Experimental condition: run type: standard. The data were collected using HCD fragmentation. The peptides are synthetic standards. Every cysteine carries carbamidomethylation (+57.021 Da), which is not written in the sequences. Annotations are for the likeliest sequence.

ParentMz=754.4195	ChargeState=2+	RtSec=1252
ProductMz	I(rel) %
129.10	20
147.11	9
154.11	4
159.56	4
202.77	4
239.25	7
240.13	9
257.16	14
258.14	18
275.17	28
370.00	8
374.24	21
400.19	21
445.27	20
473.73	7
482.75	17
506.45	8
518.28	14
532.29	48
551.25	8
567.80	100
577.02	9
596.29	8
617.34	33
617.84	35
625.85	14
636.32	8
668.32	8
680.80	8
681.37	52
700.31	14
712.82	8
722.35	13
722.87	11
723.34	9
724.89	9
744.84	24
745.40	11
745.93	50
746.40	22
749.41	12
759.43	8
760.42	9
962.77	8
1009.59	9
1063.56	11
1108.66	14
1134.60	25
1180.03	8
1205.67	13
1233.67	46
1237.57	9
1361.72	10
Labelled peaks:
567.80: b10^2+
681.37: b12^2+
532.29: b9^2+
1233.67: b11
617.84: b11^2+ isotope
617.34: b11^2+
275.17: y2
1134.60: b10
374.24: y3
400.19: b3
445.27: y4
129.10: y1-18
258.14: y2-17
482.75: b8^2+
1108.66: y10
257.16: y2-18
1205.67: y11-18
749.41: b6
1063.56: b9
1361.72: b12
1009.59: y9
147.11: y1
759.43: y7
636.32: b5
Match: RQDVHLTNVAVQK
Confidence: near certain
Error: -1.5 ppm | Cleavages seen: 9 of 12 | Observed mass: 1506.824 Da | Residues the ladder does not order: R1-D3, T7-N8